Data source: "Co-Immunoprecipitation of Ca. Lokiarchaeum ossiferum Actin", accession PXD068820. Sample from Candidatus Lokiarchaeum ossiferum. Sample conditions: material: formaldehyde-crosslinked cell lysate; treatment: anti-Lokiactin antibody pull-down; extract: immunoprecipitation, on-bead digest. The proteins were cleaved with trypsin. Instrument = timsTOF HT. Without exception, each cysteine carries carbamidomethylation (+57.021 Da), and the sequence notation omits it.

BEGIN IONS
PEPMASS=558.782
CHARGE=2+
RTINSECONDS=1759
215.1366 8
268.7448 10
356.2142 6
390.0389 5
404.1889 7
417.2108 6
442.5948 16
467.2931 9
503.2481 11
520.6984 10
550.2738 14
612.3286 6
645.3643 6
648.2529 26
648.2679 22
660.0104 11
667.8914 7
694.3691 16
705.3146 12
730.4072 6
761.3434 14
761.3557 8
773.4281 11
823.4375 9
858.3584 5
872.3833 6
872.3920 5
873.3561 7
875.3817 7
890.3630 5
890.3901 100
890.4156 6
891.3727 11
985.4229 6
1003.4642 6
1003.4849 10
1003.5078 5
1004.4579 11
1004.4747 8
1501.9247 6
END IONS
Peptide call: IIEIDEDNR (near certain)
Calculated mass: 1115.5459 Da | Explained intensity: 41% | Cleavages seen: 5 of 8 | Protein match: FAD-binding PCMH-type domain-containing protein (NEF87_004856, A0ABY6I174) | Species: Candidatus Lokiarchaeum | Measured neutral mass: 1115.549 Da
Ions assigned: b3 = 356.21 | y3 = 404.19 | p-NH3++ = 550.27 | y5 = 648.25 | y6 = 761.34 | y7-H2O = 872.38 | y7-NH3 = 873.36 | y7 = 890.39 | y8 = 1003.46